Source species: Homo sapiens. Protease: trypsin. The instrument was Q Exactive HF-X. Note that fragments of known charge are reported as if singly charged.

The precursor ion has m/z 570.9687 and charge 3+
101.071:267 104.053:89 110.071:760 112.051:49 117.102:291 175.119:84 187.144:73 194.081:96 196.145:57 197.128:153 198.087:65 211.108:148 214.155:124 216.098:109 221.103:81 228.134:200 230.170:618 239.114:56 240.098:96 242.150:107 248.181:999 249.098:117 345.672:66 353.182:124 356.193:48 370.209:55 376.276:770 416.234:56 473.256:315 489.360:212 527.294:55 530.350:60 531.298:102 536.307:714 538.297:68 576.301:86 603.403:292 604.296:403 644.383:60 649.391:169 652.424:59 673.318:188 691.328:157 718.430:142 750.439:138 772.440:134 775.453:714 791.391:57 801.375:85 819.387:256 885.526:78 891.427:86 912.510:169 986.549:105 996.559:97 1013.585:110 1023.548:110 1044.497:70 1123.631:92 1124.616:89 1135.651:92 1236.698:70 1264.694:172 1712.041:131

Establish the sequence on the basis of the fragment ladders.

The precursor's neutral mass is 1709.884 Da, given m/z 570.9687 and charge 3+.

y series (read from the C-terminus; start 19.018, water plus a proton):
y1 376.276: +357.258 = K(+229.16)
y2 536.307: +160.031 = C(+57.02)
y3 649.391: +113.084 = L/I
y4 750.439: +101.048 = T
From the last y ion to the intact peptide (MH+): 960.45 = a gap, not read here

From the N-terminus, the b series, with one proton (1.007) as its origin:
b ion 416.234: +415.227 = perhaps W, or A + D, or E + G, after taking off the terminal +229.16 (order unknown)
b ion 473.256: +57.022 = G
b ion 604.296: +131.040 = M
b ion 691.328: +87.032 = S
b ion 819.387: +128.059 = Q

Between the cleavages of b 819.387 and y 750.439, by the precursor mass: 142.07 = perhaps A + A

The steps fix {415.227}GMSQ{142.07}TLC(+57.02)K(+229.16), where a mass stands for residues that they leave open. Read L as L or I.

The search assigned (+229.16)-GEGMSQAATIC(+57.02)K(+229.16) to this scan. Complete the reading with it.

The gap of 415.227 is (+229.16)-GE, calculated 415.227.
The gap of 142.07 is AA, calculated 142.074.
Its calculated mass is 1709.885 Da, and the precursor gives 1709.884.

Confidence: 99%
Fragment matches: immonium Q 101.071, immonium M 104.053, cleaved tag 230.170, y1 376.276, b2 416.234, b3 473.256, y2 536.307, a4 576.301, b4 604.296, y3 649.391, b5-H2O 673.318, b5 691.328, y4 750.439, a6 791.391, b6-H2O 801.375, b6 819.387, b9-H2O 1044.497